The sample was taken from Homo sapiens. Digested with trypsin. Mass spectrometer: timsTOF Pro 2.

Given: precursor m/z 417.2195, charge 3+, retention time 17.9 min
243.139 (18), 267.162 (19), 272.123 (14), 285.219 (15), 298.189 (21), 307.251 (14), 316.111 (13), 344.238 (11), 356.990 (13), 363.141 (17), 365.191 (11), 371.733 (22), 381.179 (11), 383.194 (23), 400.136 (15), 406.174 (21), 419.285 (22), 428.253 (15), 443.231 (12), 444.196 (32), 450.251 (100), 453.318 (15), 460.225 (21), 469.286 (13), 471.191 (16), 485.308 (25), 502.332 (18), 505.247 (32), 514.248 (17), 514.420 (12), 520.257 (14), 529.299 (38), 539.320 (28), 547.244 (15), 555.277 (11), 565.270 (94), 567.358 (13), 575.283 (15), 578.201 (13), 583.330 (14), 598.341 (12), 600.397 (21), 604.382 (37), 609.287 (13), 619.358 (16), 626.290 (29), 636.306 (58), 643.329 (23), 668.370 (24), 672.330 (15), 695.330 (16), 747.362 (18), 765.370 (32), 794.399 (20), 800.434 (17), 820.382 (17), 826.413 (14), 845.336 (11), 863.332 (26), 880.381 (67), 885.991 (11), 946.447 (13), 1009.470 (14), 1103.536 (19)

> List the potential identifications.
KLKDEADFQR [95%]

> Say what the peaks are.
316.11: internal DEA; 450.25: y3; 485.31: b4; 565.27: y4; 636.31: y5; 668.37: b6-NH3; 880.38: y7; 1103.54: y9-H2O